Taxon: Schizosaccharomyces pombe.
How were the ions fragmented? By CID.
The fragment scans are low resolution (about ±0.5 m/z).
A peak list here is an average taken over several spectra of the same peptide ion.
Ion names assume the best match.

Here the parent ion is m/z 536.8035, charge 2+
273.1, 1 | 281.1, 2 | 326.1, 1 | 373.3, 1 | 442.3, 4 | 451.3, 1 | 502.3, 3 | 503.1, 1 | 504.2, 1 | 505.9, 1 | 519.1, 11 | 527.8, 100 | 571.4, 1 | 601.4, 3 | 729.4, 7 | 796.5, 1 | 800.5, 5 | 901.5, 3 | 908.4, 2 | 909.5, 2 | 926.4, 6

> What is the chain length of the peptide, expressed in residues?
10 residues long.

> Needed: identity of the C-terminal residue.
K (lysine).

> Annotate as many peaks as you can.
273.1 -> b3+, 326.1 -> b4-H2O+, 373.3 -> y3+, 442.3 -> y8-H2O++, 502.3 -> y4+, 503.1 -> y4+ 13C, 527.8 -> prec-H2O++, 601.4 -> y5+, 729.4 -> y6+, 800.5 -> y7+, 901.5 -> y8+, 908.4 -> b9-H2O+, 909.5 -> b9-NH3+, 926.4 -> b9+

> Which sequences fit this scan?
GNTAQVELIK (99%)

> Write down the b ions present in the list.
b3 and b9.

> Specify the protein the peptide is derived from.
Checkpoint signal transducer rad24 (rad24, P42656), residues 76 to 85.